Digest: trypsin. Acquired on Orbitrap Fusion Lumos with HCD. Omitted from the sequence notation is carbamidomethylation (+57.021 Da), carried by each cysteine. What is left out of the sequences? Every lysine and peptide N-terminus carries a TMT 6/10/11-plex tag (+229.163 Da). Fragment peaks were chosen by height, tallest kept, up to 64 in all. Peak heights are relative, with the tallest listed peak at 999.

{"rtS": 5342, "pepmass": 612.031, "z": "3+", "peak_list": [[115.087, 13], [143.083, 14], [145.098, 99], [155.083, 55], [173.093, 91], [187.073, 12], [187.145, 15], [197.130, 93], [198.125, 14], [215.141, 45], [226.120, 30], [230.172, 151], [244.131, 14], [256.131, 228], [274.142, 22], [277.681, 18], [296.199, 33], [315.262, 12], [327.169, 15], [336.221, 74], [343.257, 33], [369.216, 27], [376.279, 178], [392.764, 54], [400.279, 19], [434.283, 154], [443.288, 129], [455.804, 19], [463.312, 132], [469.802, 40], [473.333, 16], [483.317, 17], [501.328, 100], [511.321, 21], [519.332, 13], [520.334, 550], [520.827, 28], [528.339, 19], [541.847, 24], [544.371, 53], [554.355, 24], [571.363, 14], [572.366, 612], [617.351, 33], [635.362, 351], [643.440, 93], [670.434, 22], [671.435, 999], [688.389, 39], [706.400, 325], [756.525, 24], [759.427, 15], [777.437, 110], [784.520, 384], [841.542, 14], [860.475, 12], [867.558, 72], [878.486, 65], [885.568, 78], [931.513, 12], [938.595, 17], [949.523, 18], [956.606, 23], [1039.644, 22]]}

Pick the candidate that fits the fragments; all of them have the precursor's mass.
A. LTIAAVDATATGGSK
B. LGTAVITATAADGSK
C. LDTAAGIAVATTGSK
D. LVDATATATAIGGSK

B. b and y ions matched: 4 for A, 16 for B, 4 for C and 4 for D.

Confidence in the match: near certain
Peak assignments: 376.279 y1 | 463.312 y2 | 520.334 y3 | 635.362 y4 | 706.400 y5 | 777.437 y6 | 878.486 y7 | 949.523 y8 | 343.257 b1 | 400.279 b2 | 501.328 b3 | 572.366 b4 | 671.435 b5 | 784.520 b6 | 885.568 b7 | 956.606 b8 | 617.351 y4-H2O | 688.389 y5-H2O | 759.427 y6-H2O | 860.475 y7-H2O | 931.513 y8-H2O | 483.317 b3-H2O | 554.355 b4-H2O | 867.558 b7-H2O | 938.595 b8-H2O | 1039.644 b9-H2O | 315.262 a1 | 473.333 a3 | 544.371 a4 | 643.440 a5 | 756.525 a6 | 115.087 int(AA-CO) | 143.083 int(AA) | 145.098 int(TA-CO) | 155.083 int(TA-H2O) | 173.093 int(TA) | 187.073 int(AD) | 187.145 int(IT-CO) | 197.130 int(IT-H2O) | 215.141 int(IT) | 226.120 int(ATA-H2O) | 244.131 int(ATA) | 256.131 int(TAT-H2O) | 274.142 int(TAT) | 230.172 cleaved tag